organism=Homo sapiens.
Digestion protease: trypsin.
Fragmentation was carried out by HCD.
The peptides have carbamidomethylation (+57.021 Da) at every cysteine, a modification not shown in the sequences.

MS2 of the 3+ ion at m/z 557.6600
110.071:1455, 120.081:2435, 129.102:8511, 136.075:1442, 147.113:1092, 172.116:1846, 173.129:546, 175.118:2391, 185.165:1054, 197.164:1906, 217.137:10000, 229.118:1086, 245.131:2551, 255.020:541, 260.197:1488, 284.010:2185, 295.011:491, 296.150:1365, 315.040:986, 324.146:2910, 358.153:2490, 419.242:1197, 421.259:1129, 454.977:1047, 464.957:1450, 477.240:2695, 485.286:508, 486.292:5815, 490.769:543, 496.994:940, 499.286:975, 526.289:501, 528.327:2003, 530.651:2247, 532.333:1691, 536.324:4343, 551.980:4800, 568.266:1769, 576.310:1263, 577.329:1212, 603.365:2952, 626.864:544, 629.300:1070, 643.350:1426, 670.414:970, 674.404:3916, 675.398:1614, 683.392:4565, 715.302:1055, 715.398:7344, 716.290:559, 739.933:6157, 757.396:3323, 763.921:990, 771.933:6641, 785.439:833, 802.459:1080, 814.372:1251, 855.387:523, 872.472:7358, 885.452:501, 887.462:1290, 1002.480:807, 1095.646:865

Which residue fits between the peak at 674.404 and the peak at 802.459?
The residue matching the gap of 128.055 is glutamine (Q), residue mass 128.059.

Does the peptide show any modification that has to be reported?
Yes, specifically oxidation on M6.

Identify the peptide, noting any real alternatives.
* KINRPM(ox)LQAALMLR, good, 90%

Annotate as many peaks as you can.
175.118 y1, 419.242 y3, 490.769 b8-NH3²⁺, 499.286 b8²⁺, 526.289 b9-NH3²⁺, 532.333 y4, 536.324 precursor-CH4SO³⁺, 551.980 precursor-NH3³⁺, 603.365 y5, 626.864 b11²⁺, 674.404 y6, 683.392 y12-CH4SO²⁺, 715.398 y12²⁺, 739.933 b13-H2O²⁺, 771.933 y13²⁺, 785.439 y7-NH3, 802.459 y7

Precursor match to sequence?
m/z (calc) = 557.6567; error = +5.8 ppm.